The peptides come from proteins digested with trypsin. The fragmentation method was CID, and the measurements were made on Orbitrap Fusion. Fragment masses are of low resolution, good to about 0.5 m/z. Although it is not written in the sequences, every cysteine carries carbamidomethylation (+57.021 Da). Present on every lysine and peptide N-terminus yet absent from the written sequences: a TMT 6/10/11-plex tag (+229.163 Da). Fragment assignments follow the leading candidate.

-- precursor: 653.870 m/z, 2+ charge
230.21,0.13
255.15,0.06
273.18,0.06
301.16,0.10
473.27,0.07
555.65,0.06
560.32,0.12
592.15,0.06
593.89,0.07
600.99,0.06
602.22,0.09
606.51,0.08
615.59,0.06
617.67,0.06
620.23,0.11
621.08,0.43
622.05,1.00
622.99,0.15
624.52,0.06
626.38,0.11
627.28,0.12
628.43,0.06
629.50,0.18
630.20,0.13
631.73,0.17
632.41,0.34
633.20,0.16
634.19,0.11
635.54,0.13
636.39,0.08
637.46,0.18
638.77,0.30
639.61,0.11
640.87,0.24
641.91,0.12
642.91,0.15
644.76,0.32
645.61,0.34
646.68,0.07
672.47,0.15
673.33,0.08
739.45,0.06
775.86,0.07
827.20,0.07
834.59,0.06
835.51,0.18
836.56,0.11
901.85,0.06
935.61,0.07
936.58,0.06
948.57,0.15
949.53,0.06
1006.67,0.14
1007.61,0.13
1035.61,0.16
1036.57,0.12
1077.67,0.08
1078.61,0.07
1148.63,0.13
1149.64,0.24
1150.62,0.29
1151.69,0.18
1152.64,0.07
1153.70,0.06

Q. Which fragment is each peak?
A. 255.15 = y2-NH3 | 273.18 = a1 | 301.16 = b1 | 473.27 = b3 | 635.54 = y5 | 644.76 = precursor-H2O 2+ | 672.47 = b5 | 673.33 = b5 iso1 | 834.59 = y7 | 835.51 = b6 | 836.56 = b6 iso1 | 935.61 = y8 | 948.57 = b7 | 949.53 = b7 iso1 | 1006.67 = y9 | 1035.61 = b8 | 1036.57 = b8 iso1

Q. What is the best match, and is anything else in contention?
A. AATAQYLSPR (confident)

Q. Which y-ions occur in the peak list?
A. y5, y7, y8 and y9.

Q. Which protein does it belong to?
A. Serine/threonine-protein kinase 11-interacting protein (STK11IP, Q8N1F8), residues 299 to 308.

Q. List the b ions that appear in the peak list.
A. b1, b3, b5, b6, b7 and b8.

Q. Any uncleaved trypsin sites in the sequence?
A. Zero missed sites.